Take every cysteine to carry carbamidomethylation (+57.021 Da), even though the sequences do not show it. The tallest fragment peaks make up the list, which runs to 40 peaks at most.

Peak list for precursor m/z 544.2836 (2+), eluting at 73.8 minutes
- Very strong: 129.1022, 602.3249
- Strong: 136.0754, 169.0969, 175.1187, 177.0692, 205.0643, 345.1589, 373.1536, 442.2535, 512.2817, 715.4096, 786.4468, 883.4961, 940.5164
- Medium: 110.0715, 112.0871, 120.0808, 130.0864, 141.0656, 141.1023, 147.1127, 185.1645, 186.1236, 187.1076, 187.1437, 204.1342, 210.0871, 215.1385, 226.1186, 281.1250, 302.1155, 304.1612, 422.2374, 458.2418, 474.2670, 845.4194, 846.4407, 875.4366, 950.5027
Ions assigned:
175.1187  y1
304.1612  y2
474.2670  y4
602.3249  y6
715.4096  y7
786.4468  y8
883.4961  y9
442.2535  y9^2+
940.5164  y10
205.0643  b2
302.1155  b3
373.1536  b4
141.0656  b2-CH4SO
422.2374  b5-CH4SO
177.0692  a2
345.1589  a4
512.2817  precursor-CH4SO^2+
141.1023  internal PA-CO
169.0969  internal PA
226.1186  internal GPA
112.0871  immonium R-NH3
Proposed peptides:
1. M[Oxidation]GPALGAGIER - almost certain
PTMs: oxidation on M1
Formula: C45H78N14O15S
Share of listed intensity explained: 63%
Backbone bonds with an ion: 8 of 10
Organism: Homo sapiens
Precursor neutral mass: 1086.553 Da
Stretches of unproven order: G6-A7, G8-I9

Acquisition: Organism of origin: Homo sapiens. Sample conditions: strain: primary erythroid progenitor (CFU-E) cells; material: whole cell lysate; clinical group: healthy donor; treatment: unstimulated, growth factor deprived; method: label-free LC-MS/MS, Q Exactive. Fragmentation type: HCD.